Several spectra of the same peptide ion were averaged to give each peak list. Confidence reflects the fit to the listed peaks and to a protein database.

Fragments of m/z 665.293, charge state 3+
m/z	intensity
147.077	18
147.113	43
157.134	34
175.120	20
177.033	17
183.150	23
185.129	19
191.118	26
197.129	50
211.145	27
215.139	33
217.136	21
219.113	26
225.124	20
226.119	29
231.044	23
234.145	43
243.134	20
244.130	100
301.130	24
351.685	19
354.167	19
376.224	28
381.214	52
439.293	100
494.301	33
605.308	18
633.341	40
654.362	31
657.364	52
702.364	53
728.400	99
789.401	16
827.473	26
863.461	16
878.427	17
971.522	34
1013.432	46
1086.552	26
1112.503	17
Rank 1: C[+305.0682]GGNLGTDGSVAYLFSK
Posterior probability: 0.99
Runners-up: none
Formula: C83H128N22O31S2
Intensity explained: 39%
Protein match: Probable transcriptional regulatory protein YebC (yebC, P0A8A0)
Position in protein: 120-136
Species: Escherichia coli
Residues whose order the peaks leave open: C1-T7, G9-S10
Explained peaks: 147.11 y1; 234.15 y2; 381.21 y3; 494.30 y4; 657.36 y5; 728.40 y6; 827.47 y7; 971.52 y9; 1086.55 y10; 226.12 internal GSV-H2O; 244.13 internal GSV

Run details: This sample is of Escherichia coli origin. The spectra were recorded with HCD fragmentation.